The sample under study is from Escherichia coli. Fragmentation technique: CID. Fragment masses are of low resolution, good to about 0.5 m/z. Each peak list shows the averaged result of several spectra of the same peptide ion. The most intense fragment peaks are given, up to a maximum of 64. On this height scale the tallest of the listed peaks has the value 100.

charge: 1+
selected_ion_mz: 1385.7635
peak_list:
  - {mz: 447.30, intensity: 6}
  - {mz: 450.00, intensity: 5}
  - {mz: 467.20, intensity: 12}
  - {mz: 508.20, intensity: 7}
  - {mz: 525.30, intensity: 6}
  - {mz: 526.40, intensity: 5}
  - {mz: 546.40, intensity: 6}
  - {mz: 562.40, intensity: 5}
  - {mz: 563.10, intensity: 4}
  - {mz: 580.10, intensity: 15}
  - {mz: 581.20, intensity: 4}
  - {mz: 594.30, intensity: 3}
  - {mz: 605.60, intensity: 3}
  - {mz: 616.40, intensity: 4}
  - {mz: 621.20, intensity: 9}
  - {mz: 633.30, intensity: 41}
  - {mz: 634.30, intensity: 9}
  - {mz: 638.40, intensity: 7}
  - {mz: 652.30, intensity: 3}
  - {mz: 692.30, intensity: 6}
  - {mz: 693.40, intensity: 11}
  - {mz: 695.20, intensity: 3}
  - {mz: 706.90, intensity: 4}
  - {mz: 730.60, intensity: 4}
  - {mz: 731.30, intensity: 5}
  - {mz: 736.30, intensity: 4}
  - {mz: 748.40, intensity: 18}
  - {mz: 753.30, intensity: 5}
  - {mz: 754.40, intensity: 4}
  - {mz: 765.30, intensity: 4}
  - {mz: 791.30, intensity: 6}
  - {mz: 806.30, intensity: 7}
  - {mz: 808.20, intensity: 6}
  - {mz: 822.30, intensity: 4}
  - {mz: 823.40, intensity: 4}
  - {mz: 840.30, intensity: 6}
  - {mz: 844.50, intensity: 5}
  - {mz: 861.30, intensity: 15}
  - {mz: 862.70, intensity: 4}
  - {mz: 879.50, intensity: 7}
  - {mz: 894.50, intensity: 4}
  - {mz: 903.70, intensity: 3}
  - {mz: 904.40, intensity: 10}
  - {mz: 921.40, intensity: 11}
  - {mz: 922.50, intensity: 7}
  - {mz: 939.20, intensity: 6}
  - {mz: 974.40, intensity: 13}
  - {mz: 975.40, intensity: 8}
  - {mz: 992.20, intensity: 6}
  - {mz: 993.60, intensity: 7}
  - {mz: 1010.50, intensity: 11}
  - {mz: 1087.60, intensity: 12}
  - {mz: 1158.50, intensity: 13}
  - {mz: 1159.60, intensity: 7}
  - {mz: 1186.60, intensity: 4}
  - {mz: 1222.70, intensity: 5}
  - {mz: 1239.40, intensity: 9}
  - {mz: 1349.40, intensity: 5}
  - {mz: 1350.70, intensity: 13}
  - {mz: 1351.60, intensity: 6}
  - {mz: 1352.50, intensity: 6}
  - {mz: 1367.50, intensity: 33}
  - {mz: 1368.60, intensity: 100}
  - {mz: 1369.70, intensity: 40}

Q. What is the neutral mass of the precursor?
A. Using (m/z − 1.00728) × 1, the mass is 1384.756 Da.

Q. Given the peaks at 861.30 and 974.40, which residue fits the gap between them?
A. A difference of 113.10 is observed; it matches leucine or isoleucine (L/I), residue mass 113.08.

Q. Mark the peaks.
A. y6 at 633.30, y7 at 748.40, y8 at 861.30, y9 at 974.40, y10 at 1087.60, y11 at 1158.50, b10 at 1010.50, b12 at 1239.40, b9-H2O at 921.40, p-H2O at 1367.50, p-NH3 at 1368.60, y6 iso1 at 634.30, b9-H2O iso1 at 922.50, y9 iso1 at 975.40, y11 iso1 at 1159.60

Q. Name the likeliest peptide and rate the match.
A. NLALLLDSVANDK
Assignment confidence: high
Lower-ranked matches: none in contention

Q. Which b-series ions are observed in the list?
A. b10 and b12.

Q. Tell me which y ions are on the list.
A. y6, y7, y8, y9, y10 and y11.

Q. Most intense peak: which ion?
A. Assignment for m/z 1368.60: p-NH3, i.e. the whole peptide after loss of ammonia.